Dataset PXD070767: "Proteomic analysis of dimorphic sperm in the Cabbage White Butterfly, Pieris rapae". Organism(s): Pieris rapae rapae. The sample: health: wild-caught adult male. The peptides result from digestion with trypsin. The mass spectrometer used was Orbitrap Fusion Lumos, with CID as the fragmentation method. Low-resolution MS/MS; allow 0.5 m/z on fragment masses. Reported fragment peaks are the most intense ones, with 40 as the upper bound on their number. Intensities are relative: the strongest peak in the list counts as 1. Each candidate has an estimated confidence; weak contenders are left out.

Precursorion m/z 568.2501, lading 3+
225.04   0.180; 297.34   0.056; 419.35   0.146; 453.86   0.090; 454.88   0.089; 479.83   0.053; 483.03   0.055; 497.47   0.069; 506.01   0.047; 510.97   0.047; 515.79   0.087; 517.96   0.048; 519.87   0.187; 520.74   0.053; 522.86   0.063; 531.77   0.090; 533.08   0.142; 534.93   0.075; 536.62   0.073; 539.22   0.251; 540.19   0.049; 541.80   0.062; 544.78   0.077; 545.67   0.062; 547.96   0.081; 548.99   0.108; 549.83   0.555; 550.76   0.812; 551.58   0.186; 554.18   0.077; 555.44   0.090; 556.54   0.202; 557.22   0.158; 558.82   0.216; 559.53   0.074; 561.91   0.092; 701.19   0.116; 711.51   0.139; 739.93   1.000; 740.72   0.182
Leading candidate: SHGGPVESDEDFDRR [0.90]
Molecular formula: C69H103N23O28
Precursor mass error: -3.4 ppm
Share of listed intensity explained: 24%
Bond coverage: 4 of 14
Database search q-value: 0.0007
Protein match: Cytochrome c oxidase subunit 5A, mitochondrial (PIBRA_LOCUS1527, A0A9P0T280)
Residues: 32-46
Precursor neutral mass: 1701.728 Da
Peak assignments:
225.04,b2
297.34,y4^2
419.35,y6^2
711.51,y12^2
739.93,y13^2